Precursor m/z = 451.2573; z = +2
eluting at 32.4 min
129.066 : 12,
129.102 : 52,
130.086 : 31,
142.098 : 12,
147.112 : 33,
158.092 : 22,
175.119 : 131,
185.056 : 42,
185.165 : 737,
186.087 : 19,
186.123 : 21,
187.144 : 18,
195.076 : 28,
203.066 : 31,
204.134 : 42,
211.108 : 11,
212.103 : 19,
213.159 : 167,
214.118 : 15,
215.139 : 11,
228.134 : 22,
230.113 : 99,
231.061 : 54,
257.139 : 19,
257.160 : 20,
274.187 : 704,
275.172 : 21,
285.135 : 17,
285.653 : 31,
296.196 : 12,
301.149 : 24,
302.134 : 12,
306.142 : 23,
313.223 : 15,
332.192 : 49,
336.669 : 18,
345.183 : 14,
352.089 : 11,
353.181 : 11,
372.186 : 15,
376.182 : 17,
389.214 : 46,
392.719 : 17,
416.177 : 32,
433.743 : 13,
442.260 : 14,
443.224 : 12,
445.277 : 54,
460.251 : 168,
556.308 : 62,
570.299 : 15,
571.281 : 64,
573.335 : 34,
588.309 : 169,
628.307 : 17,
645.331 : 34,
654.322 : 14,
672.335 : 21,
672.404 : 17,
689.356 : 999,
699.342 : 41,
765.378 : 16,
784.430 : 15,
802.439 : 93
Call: VITQADVR
Assignment confidence: secure, 99%
PTMs: none; Calculated mass: 900.5029 Da; Mass error: -3.1 ppm; Intensity explained: 80%; Bonds covered: 7 of 7; Taxon: Marchantia polymorpha; Observed mass: 900.500 Da; Residues the ladder does not order: none
Peak annotations: 689.356 y6; 185.165 a2; 274.187 y2; 588.309 y5; 460.251 y4; 213.159 b2; 175.119 y1; 230.113 int TQ; 802.439 y7; 571.281 y5-NH3; 389.214 y3; 416.177 int TQAD; 285.653 y5-H2O++; 301.149 int TQA; 158.092 y1-NH3; 672.335 y6-NH3; 257.160 y2-NH3; 212.103 int TQ-H2O; 187.144 int IT-CO; 336.669 y6-NH3++; 392.719 y7-H2O++; 372.186 y3-NH3; 784.430 y7-H2O; 570.299 y5-H2O; 345.183 y6++; 442.260 b4; 296.196 b3-H2O; 443.224 y4-NH3; 215.139 int IT

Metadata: Sample origin: Marchantia polymorpha. Protein digestion was performed with trypsin. The peptide ions were fragmented by HCD; the mass spectrometer was Orbitrap Exploris 480.